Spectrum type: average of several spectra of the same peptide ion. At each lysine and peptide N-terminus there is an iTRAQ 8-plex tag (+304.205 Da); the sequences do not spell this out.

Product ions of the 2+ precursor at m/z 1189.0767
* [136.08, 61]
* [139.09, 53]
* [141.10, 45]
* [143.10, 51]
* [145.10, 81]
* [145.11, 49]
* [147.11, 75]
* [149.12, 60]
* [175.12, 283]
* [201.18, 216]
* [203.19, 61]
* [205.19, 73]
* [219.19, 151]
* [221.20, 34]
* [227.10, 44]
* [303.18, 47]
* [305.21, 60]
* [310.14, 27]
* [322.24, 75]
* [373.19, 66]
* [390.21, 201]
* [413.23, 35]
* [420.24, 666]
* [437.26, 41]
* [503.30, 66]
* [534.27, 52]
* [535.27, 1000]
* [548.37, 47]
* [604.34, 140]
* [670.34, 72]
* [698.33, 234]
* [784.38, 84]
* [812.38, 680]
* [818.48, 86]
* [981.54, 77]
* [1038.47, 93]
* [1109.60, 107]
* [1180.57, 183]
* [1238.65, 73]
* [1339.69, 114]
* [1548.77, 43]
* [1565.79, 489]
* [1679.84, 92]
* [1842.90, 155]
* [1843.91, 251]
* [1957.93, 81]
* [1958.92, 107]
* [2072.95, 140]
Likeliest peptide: DDYNPETEQYTLTISQR
How sure: 99%
Chemical formula: C95[13C]7H157N26[15N]O38
Monoisotopic mass: 2376.1388 Da
Protein match: Aminopeptidase N (pepN, P04825)
Residues: 452-468
Order not fixed by the main ion series: P5-E6, T11-L12
Peak annotations:
136.08 imm Y
175.12 y1
227.10 PE internal
303.18 y2
305.21 tag ion
373.19 y3-NH3
390.21 y3
420.24 b1
503.30 y4
535.27 b2
604.34 y5
698.33 b3
784.38 a4
812.38 b4
818.48 y7
981.54 y8
1038.47 b6
1109.60 y9
1180.57 precursor-NH3++
1238.65 y10
1339.69 y11
1548.77 y13-NH3
1565.79 y13
1679.84 y14
1842.90 y15
1843.91 y15 13C
1957.93 y16
1958.92 y16 13C

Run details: Derived from Escherichia coli. Note that fragmentation was by HCD.